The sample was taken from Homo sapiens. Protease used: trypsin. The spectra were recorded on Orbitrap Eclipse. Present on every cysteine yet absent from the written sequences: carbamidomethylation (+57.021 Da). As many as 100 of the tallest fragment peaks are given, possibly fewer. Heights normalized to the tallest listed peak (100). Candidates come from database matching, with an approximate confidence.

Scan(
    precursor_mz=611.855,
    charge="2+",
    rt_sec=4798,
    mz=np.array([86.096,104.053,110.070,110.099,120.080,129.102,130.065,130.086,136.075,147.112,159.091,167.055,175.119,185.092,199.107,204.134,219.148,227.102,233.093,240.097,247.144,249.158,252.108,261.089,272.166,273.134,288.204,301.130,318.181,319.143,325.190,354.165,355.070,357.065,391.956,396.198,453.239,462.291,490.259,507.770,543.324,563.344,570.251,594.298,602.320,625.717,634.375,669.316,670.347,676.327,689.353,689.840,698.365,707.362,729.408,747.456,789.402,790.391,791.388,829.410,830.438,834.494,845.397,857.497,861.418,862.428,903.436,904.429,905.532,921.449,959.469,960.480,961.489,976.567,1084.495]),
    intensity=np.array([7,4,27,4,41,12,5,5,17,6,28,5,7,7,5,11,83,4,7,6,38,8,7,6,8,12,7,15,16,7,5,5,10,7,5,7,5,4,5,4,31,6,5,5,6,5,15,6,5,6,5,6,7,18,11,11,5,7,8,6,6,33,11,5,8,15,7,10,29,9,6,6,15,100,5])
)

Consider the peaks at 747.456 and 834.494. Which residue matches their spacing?
The gap equals 87.038 and corresponds to serine (S), which has a residue mass of 87.032.

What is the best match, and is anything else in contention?
FVAASLATTLTK, 0.99

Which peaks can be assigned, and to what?
y10 at 976.567, a2 at 219.148, F immonium at 120.080, b2 at 247.144, y8 at 834.494, y9 at 905.532, b3 at 318.181, y6 at 634.375, y1-H2O at 129.102, y7 at 747.456, L/I immonium at 86.096, y5 at 563.344, y1 at 147.112, y1-NH3 at 130.086, y4 at 462.291

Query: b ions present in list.
b2 and b3.

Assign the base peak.
You are looking at y10 at m/z 976.567, which corresponds to the last 10 residues (AASLATTLTK), charge 1+.